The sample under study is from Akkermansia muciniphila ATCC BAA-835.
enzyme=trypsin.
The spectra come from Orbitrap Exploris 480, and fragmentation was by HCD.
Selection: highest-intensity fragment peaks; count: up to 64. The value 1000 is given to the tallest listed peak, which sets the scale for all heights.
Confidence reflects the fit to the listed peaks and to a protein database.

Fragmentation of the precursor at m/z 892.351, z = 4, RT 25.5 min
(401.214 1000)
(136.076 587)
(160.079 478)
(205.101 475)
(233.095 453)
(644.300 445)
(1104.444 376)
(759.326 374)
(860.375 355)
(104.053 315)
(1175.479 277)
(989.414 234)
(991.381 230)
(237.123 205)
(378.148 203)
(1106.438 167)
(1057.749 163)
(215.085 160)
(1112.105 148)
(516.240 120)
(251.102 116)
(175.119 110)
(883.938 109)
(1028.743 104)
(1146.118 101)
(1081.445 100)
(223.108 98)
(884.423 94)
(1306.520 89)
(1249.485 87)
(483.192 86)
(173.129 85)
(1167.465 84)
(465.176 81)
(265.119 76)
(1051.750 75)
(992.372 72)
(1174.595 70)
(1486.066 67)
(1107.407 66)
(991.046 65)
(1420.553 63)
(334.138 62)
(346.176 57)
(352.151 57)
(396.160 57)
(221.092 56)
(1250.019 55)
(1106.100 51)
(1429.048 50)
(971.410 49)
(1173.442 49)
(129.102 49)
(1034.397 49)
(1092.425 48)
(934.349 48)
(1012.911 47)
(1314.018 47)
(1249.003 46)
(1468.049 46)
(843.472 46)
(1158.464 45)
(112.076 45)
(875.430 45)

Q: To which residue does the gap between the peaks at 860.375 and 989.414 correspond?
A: Peak-to-peak difference 129.039; matches glutamate (E), residue mass 129.043.

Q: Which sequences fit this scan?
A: MTYSLDDDEYGDHTEKDMNMADETDGADPER
Confidence: 0.99

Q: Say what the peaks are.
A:
175.12: y1+
401.21: y3+
516.24: y4+
644.30: y6+
759.33: y7+
860.38: y8+
989.41: y9+
1104.44: y10+
1175.48: y11+
1306.52: y12+
1420.55: y13+
1012.91: y18++
1081.45: y19++
1167.47: y21++
1249.00: y22++
1486.07: y26++
991.05: y26+++
1028.74: y27+++
1057.75: y28+++
1112.11: y29+++
233.10: b2+
396.16: b3+
483.19: b4+
971.41: y9-H2O+
1158.46: y11-NH3+
215.09: b2-H2O+
378.15: b3-H2O+
465.18: b4-H2O+
205.10: a2+
221.09: internal-YG
223.11: internal-YS-CO
237.12: internal-TY-CO
251.10: internal-YS
265.12: internal-TY
334.14: internal-TYS-H2O
352.15: internal-TYS
104.05: imm. M
136.08: imm. Y

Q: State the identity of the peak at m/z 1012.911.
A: mz=1012.911; ion=y18++; description=the last 18 residues (TEKDMNMADETDGADPER), charge 2+